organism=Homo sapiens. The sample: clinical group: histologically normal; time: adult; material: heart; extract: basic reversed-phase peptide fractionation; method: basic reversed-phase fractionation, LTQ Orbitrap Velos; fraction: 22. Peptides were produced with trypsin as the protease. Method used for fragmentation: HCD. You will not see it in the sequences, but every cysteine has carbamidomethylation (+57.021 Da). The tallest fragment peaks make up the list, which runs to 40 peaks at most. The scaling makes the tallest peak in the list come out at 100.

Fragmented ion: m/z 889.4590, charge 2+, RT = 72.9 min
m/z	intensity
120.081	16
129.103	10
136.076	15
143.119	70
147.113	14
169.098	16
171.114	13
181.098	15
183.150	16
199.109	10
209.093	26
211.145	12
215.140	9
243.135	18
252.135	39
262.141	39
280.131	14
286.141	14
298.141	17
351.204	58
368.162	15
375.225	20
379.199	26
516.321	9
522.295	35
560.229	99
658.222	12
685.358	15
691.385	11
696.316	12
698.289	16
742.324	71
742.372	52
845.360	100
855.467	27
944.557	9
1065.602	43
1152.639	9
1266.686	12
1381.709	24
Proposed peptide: Q[Deamidated]PAVDGGSPILGYFIDK
Match confidence: very strong
PTMs: deamidation on Q1 | Precursor error: +5.6 ppm | Matched intensity: 39% | Protein: Myomesin-1 (MYOM1, P52179) | Taxon: Homo sapiens
Fragment matches:
imm(F)	120.081
y1-H2O	129.103
imm(Y)	136.076
y1	147.113
a2	199.109
b2-H2O	209.093
y2	262.141
b3-H2O	280.131
int AVD	286.141
b3	298.141
int GYF	368.162
y3	375.225
b4-H2O	379.199
y4	522.295
y5	685.358
int PILGYF	691.385
y7	855.467
y9	1065.602
y10	1152.639
y12	1266.686
y13	1381.709